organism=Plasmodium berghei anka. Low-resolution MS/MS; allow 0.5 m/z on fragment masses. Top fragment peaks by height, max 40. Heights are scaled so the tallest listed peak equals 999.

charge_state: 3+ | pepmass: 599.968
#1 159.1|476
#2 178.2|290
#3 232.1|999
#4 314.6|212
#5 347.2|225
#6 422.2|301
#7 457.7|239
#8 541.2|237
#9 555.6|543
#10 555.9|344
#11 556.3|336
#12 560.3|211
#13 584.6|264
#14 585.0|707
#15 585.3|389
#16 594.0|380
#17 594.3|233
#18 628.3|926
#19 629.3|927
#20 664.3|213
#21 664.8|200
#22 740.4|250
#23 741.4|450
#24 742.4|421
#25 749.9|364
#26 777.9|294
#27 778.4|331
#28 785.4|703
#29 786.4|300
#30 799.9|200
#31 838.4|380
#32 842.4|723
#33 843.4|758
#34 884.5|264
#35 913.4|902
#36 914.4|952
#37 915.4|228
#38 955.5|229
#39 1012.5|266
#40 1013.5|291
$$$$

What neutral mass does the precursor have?
Subtract 1.00728 from the m/z and multiply the result by 3: 1796.882 Da.

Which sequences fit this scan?
INKMLADELGTAS(ph)NIK
Certainty: high
Alternative assignments: INKMLADELGT(ph)ASNIK (very low)

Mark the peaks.
457.7,y9-H3PO4 2+
541.2,y4
585.0,b11-H2O 2+
629.3,b12 2+
664.3,b13-H3PO4 2+
843.4,y15 2+
1012.5,y9

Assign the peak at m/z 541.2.
That's y4 at m/z 541.2, in other words the last 4 residues (SNIK), charge 1+.

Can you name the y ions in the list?
y4, y9 and y15.

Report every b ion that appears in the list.
b12.